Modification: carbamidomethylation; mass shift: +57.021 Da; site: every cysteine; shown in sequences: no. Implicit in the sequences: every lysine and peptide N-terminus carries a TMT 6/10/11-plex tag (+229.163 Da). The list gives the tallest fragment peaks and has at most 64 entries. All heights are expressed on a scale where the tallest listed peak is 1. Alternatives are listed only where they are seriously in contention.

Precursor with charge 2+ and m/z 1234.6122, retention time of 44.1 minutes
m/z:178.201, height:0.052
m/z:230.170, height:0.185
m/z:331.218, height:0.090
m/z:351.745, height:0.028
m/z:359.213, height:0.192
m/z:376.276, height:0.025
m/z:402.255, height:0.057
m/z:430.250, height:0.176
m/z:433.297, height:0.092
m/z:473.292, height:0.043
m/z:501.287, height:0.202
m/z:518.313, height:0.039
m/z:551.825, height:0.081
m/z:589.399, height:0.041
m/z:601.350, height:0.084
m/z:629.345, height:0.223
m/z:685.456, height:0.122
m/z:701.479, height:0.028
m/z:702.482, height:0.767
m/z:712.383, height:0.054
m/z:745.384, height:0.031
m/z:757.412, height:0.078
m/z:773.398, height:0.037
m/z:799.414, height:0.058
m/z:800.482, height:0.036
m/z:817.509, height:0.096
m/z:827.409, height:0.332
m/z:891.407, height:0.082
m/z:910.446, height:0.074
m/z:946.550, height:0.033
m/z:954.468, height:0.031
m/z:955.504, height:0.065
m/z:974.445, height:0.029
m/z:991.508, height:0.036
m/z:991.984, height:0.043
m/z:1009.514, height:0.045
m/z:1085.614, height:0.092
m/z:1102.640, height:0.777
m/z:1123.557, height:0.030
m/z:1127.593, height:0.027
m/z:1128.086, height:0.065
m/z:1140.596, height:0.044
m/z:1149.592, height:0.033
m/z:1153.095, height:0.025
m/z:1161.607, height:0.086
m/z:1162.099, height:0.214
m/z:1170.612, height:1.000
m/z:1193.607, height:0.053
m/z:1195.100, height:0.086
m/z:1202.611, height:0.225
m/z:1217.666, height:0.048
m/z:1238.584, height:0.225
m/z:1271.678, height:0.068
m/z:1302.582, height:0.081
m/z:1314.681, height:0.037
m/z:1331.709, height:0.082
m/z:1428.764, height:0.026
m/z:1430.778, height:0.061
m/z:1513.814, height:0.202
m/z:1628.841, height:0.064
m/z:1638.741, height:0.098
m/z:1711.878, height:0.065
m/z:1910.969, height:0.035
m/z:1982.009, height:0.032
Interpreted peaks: 230.170 -> intact tag; 331.218 -> a1+; 359.213 -> b1+; 376.276 -> y1+; 402.255 -> a2+; 430.250 -> b2+; 433.297 -> y2+; 473.292 -> a3+; 501.287 -> b3+; 589.399 -> y3+; 601.350 -> a4+; 629.345 -> b4+; 685.456 -> y4-NH3+; 702.482 -> y4+; 712.383 -> b5-CH4SO+; 800.482 -> y5-NH3+; 817.509 -> y5+; 827.409 -> b6-CH4SO+; 891.407 -> b6+; 946.550 -> y6+; 974.445 -> b7-CH4SO+; 1085.614 -> y8-NH3+; 1102.640 -> y8+; 1202.611 -> precursor-CH4SO++; 1217.666 -> y9+; 1302.582 -> b10-CH4SO+; 1314.681 -> y10-NH3+; 1331.709 -> y10+; 1430.778 -> y11+; 1513.814 -> y12-CH4SO+; 1628.841 -> y13-CH4SO+
Suggested sequence: EAAQM[Oxidation]DM[Oxidation]VNDGVEDLRGK, 99%
Modifications: oxidation on M5 and oxidation on M7
Formula: C95[13C]8H172N26[15N]2O37S2
Calculated monoisotopic mass: 2467.2089 Da
Mass error: +0.4 ppm
Intensity explained: 61%
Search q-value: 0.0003
Source protein: Glutathione S-transferase P 1 (Gstp1, P19157)
Taxon: Mus musculus
Residues the ladder does not order: M5-D6, G11-V12

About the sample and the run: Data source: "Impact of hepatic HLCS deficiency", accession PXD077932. The sample derives from Mus musculus. Recorded for this sample: run type: fraction series; material: liver; genotype: Hlcs floxed; time: 24 h fasted; tmt mix: eGFP-injected control and iCre-injected Hlcs liver knockout; fraction: 9. The protease here was trypsin. Instrument and fragmentation method: Orbitrap Fusion Lumos, HCD.